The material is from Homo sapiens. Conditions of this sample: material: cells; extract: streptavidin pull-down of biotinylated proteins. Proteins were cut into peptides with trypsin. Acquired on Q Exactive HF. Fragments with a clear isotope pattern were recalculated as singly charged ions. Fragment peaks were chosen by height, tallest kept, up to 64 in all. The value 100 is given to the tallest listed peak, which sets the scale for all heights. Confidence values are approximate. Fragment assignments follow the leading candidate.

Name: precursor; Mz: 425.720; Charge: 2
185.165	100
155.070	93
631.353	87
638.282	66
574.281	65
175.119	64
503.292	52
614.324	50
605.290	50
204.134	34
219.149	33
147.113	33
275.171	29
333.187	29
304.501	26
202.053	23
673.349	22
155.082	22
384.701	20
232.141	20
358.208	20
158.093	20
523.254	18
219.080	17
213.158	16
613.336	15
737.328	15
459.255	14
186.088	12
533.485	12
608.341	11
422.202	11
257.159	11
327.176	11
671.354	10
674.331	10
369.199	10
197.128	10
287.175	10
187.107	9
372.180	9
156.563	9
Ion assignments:
- y1, 147.113
- a2, 185.165
- y2-17, 187.107
- y2, 204.134
- b2, 213.158
- y3-18, 257.159
- y3, 275.171
- y4-64, 358.208
- y4, 422.202
- y5-64, 459.255
- y5, 523.254
- y6-64, 574.281
- y6, 638.282
- y7-64, 673.349
Peptide call: LVDTM[Oxidation]AGK
ID confidence: secure
Modifications: oxidation on M5
Explained intensity: 37%
Bonds covered: 6 of 7
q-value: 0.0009
Source protein: Mediator of RNA polymerase II transcription subunit 23 (MED23, Q9ULK4)
Protein positions: 1075-1082
Measured neutral mass: 849.425 Da